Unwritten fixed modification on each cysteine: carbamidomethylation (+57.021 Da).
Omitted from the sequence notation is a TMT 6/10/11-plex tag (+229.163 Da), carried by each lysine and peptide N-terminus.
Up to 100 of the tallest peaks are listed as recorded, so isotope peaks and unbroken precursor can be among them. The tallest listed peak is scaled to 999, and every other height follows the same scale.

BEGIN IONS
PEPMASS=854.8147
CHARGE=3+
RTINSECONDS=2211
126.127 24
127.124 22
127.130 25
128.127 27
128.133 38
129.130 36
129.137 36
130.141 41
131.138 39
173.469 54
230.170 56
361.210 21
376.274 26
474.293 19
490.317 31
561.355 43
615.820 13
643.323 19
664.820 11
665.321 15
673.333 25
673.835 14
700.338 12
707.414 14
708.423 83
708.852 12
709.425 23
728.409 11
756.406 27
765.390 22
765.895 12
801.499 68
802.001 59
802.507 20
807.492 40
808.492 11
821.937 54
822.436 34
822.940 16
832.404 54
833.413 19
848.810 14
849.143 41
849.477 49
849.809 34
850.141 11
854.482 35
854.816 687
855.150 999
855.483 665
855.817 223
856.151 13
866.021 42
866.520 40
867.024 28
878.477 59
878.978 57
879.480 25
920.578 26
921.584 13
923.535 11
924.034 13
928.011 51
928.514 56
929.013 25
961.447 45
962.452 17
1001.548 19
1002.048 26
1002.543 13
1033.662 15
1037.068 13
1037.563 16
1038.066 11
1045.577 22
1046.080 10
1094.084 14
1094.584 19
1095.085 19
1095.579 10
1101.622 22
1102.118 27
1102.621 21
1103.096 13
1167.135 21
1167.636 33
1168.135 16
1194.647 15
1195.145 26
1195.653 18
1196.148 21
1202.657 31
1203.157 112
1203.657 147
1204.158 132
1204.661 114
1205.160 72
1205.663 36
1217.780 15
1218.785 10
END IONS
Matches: {"MLNEDELRDALLLVFANK": "99%"}
Mods: only the fixed ones
Theoretical neutral mass: 2561.4293 Da
Mass error: -2.7 ppm
Bond coverage: 15 of 17
From protein: ADP-ribosylation factor (CTHT_0058060, G0SCQ5)
Taxon: Chaetomium thermophilum
Residues whose order the peaks leave open: N3-E4, L7-R8
What each peak is: [(855.150, "p³⁺ iso1"), (854.816, "p³⁺"), (855.483, "p³⁺ iso2"), (855.817, "p³⁺ iso3"), (708.423, "y4"), (801.499, "y12²⁺"), (878.477, "b13²⁺"), (802.001, "y12²⁺ iso1"), (878.978, "b13²⁺ iso1"), (928.514, "b14²⁺ iso1"), (230.170, "whole tag"), (832.404, "b5"), (821.937, "b12²⁺"), (928.011, "b14²⁺"), (849.477, "p-NH3³⁺ iso1"), (961.447, "b6"), (561.355, "y3"), (866.021, "y13²⁺"), (130.141, "reporter"), (849.143, "p-NH3³⁺"), (807.492, "y5"), (866.520, "y13²⁺ iso1"), (131.138, "reporter"), (128.133, "reporter"), (129.130, "reporter"), (129.137, "reporter"), (822.436, "b12²⁺ iso1"), (849.809, "p-NH3³⁺ iso2"), (490.317, "y2"), (867.024, "y13²⁺ iso2"), (1102.118, "y17²⁺ iso1"), (128.127, "reporter"), (376.274, "y1"), (920.578, "y6"), (1002.048, "b15²⁺ iso1"), (673.333, "b9²⁺"), (127.130, "reporter"), (879.480, "b13²⁺ iso2"), (929.013, "b14²⁺ iso2"), (126.127, "reporter"), (709.425, "y4 iso1"), (127.124, "reporter"), (765.390, "b11²⁺"), (1101.622, "y17²⁺"), (361.210, "b1"), (1102.621, "y17²⁺ iso2"), (802.507, "y12²⁺ iso2"), (1095.085, "b17²⁺ iso2"), (1001.548, "b15²⁺"), (1094.584, "b17²⁺ iso1"), (833.413, "b5 iso1"), (474.293, "b2"), (962.452, "b6 iso1"), (822.940, "b12²⁺ iso2"), (1037.563, "b16²⁺ iso1"), (1033.662, "y7"), (1217.780, "y9"), (665.321, "b9-NH3²⁺ iso1"), (1094.084, "b17²⁺"), (848.810, "p-H2O³⁺"), (673.835, "b9²⁺ iso1"), (921.584, "y6 iso1"), (1002.543, "b15²⁺ iso2"), (615.820, "b8²⁺"), (1037.068, "b16²⁺"), (924.034, "y14²⁺ iso1"), (708.852, "b10²⁺"), (700.338, "b10-NH3²⁺"), (765.895, "b11²⁺ iso1"), (808.492, "y5 iso1"), (1038.066, "b16²⁺ iso2"), (850.141, "p-NH3³⁺ iso3"), (664.820, "b9-NH3²⁺"), (923.535, "y14²⁺"), (1095.579, "b17²⁺ iso3"), (1218.785, "y9 iso1")]

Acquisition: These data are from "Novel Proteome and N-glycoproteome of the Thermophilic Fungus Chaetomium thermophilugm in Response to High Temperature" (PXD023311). Biological source: Thermochaetoides thermophila. Conditions of this sample: strain: CGMCC 3.17990; material: mycelium; medium: CCM medium; time: 3 days growth; temperature: 30, 50 and 55 °C mixed in one TMT set; fraction: 16. The proteins were cleaved with trypsin. Instrument and fragmentation method: Q Exactive Plus, HCD.